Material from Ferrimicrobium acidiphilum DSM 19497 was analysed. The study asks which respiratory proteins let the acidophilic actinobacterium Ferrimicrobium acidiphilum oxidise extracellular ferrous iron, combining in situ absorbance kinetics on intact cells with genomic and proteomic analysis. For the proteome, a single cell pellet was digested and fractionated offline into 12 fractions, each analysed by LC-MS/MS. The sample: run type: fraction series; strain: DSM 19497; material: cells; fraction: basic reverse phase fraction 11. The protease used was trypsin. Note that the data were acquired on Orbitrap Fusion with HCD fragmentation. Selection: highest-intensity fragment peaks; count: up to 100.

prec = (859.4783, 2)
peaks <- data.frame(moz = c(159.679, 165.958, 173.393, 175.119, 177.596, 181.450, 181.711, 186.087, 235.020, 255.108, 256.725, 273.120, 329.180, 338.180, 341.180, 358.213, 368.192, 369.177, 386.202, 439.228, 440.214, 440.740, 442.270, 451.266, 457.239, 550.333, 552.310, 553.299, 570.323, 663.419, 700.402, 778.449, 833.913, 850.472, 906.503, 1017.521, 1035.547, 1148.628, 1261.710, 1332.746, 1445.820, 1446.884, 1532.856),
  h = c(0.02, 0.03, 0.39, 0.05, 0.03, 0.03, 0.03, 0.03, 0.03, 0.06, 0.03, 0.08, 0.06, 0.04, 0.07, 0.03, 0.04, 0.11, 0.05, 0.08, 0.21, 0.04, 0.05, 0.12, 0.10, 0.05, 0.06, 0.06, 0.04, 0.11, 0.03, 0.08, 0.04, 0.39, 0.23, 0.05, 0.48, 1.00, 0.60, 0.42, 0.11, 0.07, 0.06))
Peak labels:
m/z 175.12: y1+
m/z 338.18: y2+
m/z 451.27: y3+
m/z 550.33: y4+
m/z 663.42: y5+
m/z 778.45: y6+
m/z 906.50: y7+
m/z 1035.55: y8+
m/z 1148.63: y9+
m/z 1261.71: y10+
m/z 1332.75: y11+
m/z 1445.82: y12+
m/z 1532.86: y13+
m/z 186.09: b2+
m/z 273.12: b3+
m/z 386.20: b4+
m/z 457.24: b5+
m/z 570.32: b6+
m/z 255.11: b3-H2O+
m/z 368.19: b4-H2O+
m/z 369.18: b4-NH3+
m/z 439.23: b5-H2O+
m/z 440.21: b5-NH3+
m/z 552.31: b6-H2O+
m/z 553.30: b6-NH3+
m/z 850.47: prec-H2O++
m/z 329.18: int(GSLA)
Sequence: QGSLAILEQDLVLYR [almost certain]
Mods: none; Molecular formula: C77H128N20O24; Theoretical neutral mass: 1716.9410 Da; Protein match: Putative glycosyltransferase EpsJ (epsJ, A0A0D8FWB5); Residues: 179-193; Stretches of unproven order: Q1-G2